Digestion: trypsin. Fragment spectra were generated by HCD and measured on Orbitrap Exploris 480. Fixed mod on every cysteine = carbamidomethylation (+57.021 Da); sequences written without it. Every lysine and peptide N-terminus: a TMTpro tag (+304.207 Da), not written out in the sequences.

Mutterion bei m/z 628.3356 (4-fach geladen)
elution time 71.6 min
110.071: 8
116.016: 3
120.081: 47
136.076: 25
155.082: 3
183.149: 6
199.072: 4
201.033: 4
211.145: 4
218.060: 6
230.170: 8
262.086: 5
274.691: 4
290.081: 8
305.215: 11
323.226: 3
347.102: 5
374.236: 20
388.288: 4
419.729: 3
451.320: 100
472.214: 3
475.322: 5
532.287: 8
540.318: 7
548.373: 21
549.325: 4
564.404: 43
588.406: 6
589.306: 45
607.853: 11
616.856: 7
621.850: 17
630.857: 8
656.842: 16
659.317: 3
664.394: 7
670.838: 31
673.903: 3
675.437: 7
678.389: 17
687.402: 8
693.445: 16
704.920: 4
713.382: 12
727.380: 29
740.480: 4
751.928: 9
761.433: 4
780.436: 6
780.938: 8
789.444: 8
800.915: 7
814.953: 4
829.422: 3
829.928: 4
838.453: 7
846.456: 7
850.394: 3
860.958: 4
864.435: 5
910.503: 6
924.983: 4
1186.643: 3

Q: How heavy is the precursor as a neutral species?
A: 2509.313 Da, i.e. (m/z − 1.00728) × 4.

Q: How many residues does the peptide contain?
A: Residue count: 15.

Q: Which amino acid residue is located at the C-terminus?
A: Lysine, i.e. K.

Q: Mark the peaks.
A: y1 at 451.32, y2 at 564.40, y3 at 693.45, y5 at 910.50, b1 at 472.21, b4 at 838.45, b4 2+ at 419.73, b6 2+ at 532.29, b7 2+ at 589.31, b8 2+ at 670.84, b9 2+ at 727.38, b10 2+ at 800.92, b11 2+ at 829.42, y3-H2O at 675.44, b4-H3PO4 at 740.48, b7-H3PO4 2+ at 540.32, b8-H3PO4 2+ at 621.85, b9-H3PO4 2+ at 678.39, b10-H3PO4 2+ at 751.93, b11-H3PO4 2+ at 780.44, internal-PL-CO at 183.15, internal-PL at 211.15, internal-GC at 218.06, internal-CE-CO at 262.09, internal-CE at 290.08, internal-GCE at 347.10, Imm-F at 120.08, Imm-Y at 136.08, tag ion at 305.22, b11-H3PO4 2+ 13C at 780.94, b11 2+ 13C at 829.93

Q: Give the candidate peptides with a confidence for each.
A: S[Phospho]PLRPQNYLFGCELK [very strong, 99%]

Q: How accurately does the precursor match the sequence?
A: The calculated m/z equals 628.3335; accordingly, the error equals +3.3 ppm.